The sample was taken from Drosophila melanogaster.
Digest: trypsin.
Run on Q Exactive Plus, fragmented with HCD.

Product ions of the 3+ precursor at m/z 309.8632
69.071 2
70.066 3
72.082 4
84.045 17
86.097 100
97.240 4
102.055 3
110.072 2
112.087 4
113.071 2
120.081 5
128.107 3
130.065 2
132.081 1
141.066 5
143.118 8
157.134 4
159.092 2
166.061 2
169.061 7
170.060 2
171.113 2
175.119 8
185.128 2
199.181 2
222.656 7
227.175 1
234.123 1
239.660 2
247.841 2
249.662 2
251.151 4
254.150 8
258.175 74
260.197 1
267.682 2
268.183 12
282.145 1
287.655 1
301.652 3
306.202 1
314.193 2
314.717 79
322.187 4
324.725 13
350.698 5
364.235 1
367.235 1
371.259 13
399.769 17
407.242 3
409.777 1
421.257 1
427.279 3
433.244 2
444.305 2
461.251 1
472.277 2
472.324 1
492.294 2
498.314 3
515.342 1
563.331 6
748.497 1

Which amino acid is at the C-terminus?
Arginine, written R.

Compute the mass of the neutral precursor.
Applying (m/z − 1.00728) × 3 yields 926.568 Da.

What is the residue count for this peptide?
Residue count: 8.

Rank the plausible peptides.
1. EGILALRR: near certain

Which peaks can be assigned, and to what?
* 175.119 = y1+
* 444.305 = y3+
* 222.656 = y3++
* 515.342 = y4+
* 258.175 = y4++
* 314.717 = y5++
* 371.259 = y6++
* 247.841 = y6+++
* 399.769 = y7++
* 314.193 = y2-NH3+
* 427.279 = y3-NH3+
* 498.314 = y4-NH3+
* 249.662 = y4-NH3++
* 306.202 = y5-NH3++
* 169.061 = b2-H2O+
* 282.145 = b3-H2O+
* 102.055 = a1+
* 143.118 = int(GI-CO)
* 157.134 = int(LA-CO)
* 171.113 = int(GI)
* 185.128 = int(LA)
* 199.181 = int(IL-CO)
* 227.175 = int(IL)
* 84.045 = E-H2O immonium
* 86.097 = L/I immonium
* 112.087 = R-NH3 immonium